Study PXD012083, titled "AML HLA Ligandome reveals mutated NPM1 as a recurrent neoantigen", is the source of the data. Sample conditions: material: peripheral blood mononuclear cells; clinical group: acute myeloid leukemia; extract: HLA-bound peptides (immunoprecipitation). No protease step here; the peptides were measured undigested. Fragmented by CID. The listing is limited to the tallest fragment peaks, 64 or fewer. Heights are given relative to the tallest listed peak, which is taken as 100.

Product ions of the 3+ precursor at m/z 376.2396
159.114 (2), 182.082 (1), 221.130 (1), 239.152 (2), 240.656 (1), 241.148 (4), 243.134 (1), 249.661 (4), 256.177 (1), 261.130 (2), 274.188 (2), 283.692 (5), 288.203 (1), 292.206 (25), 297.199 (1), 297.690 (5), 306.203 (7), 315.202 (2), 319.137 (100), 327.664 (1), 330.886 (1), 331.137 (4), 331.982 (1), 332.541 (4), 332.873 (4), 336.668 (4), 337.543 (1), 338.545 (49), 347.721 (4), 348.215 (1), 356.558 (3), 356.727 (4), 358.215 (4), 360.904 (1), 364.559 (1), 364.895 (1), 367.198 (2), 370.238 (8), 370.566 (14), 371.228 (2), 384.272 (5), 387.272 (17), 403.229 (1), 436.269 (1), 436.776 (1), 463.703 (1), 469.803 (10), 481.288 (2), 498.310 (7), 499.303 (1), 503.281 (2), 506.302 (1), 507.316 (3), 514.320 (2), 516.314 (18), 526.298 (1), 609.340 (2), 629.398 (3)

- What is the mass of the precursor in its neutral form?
  1125.697 Da, which is the difference m/z − 1.00728 multiplied by 3.

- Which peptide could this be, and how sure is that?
  VRKNIEVRL
Confidence in the match: 0.99

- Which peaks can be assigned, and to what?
  y4 (516.31) | y3 (387.27) | precursor-NH3(3+) (370.57) | precursor-H2O(3+) (370.24) | b4 (498.31) | b5(2+) (306.20) | b3 (384.27) | b5-NH3(2+) (297.69) | b4-NH3(2+) (241.15) | b4(2+) (249.66) | y5 (629.40) | y5(2+) (315.20) | b2-NH3 (239.15) | y8(2+) (514.32) | b4-NH3 (481.29) | b2 (256.18) | y2 (288.20) | y7(2+) (436.27) | b4-H2O(2+) (240.66) | b5-H2O(2+) (297.20)

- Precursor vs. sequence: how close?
  Taking 376.2400 as the calculated m/z, the error equals -1.1 ppm.

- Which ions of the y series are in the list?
  y2, y3, y4, y5, y7 and y8.

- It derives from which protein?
  Nucleoprotein TPR (TPR, P12270), residues 986 to 994.

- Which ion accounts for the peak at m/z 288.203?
  The identity of the m/z 288.203 peak is y2: the last 2 residues (RL), charge 1+.